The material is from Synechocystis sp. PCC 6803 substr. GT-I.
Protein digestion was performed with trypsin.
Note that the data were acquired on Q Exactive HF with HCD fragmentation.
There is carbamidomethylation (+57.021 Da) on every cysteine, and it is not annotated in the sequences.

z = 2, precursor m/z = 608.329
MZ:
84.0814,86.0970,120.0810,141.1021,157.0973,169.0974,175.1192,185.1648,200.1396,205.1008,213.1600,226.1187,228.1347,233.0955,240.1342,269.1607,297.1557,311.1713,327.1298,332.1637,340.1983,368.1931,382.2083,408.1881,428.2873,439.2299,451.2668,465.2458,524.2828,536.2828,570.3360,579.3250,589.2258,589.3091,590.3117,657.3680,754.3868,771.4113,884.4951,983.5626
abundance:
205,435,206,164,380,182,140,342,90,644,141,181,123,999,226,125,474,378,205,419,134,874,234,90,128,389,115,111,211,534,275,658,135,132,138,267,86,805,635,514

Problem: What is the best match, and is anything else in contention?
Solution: TMVINSPQGLR
Estimated probability: 0.99

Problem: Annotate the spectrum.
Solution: [(86.0970, "L/I immonium"), (175.1192, "y1"), (185.1648, "int(VI-CO)"), (200.1396, "int(IN-CO)"), (205.1008, "a2"), (213.1600, "int(VI)"), (226.1187, "int(PQ)"), (228.1347, "int(IN)"), (233.0955, "b2"), (332.1637, "b3"), (570.3360, "y5"), (657.3680, "y6"), (754.3868, "y7-NH3"), (771.4113, "y7"), (884.4951, "y8"), (983.5626, "y9")]

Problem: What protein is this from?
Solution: Glutathione synthetase (gshB, P73493), residues 118 to 128.